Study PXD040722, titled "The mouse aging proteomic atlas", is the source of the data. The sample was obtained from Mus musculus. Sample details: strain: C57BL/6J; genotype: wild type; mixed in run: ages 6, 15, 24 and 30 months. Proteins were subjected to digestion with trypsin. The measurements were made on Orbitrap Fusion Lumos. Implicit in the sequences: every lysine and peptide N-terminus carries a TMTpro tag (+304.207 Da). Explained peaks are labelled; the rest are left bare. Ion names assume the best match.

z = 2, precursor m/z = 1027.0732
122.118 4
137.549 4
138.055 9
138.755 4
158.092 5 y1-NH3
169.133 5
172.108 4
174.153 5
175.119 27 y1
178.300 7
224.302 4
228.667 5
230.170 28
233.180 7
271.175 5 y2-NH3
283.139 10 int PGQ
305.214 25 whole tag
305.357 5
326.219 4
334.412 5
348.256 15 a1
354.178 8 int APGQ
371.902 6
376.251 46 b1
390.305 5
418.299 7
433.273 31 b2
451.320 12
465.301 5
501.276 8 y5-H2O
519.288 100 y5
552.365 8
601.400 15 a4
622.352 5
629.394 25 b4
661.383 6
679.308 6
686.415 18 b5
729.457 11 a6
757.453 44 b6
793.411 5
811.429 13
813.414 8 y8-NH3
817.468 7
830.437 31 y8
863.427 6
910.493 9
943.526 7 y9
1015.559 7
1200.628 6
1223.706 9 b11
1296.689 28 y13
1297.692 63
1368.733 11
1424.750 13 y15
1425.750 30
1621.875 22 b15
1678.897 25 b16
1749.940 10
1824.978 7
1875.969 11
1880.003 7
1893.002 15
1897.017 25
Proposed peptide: AGPVGAPGQALPVDSGSIR
Certainty: 99%
Mods: only the fixed ones
Elemental formula: C83[13C]7H150N24[15N]2O28
Theoretical neutral mass: 2052.1288 Da
Bond coverage: 11 of 18
Taxon: Mus musculus